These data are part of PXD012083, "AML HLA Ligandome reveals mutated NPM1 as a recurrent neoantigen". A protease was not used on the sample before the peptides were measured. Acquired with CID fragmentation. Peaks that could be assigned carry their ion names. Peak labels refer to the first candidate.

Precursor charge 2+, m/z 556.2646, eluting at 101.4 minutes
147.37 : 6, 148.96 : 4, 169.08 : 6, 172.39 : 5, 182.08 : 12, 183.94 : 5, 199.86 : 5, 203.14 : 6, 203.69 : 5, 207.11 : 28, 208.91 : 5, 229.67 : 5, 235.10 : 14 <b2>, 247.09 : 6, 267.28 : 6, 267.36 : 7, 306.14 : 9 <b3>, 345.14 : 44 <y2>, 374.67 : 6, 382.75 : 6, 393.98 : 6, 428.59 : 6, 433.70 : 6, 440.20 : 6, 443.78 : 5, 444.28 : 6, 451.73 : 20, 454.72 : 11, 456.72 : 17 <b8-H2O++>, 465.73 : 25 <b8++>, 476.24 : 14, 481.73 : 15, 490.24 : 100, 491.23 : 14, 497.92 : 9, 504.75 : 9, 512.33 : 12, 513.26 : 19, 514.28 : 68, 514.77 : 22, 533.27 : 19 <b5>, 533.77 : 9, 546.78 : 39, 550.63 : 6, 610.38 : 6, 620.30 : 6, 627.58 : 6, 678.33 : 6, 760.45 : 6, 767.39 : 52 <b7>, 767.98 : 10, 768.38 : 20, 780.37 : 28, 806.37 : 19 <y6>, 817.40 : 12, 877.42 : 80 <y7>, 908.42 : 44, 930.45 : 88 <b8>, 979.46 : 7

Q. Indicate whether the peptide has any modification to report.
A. No, none to report.

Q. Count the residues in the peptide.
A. 9 residues long.

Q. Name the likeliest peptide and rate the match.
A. SFAARSFYY
Estimated confidence: 0.99

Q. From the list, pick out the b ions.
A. b2, b3, b5, b7 and b8.

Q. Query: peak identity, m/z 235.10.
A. Peak at m/z 235.10, assigned b2: the first 2 residues (SF), charge 1+.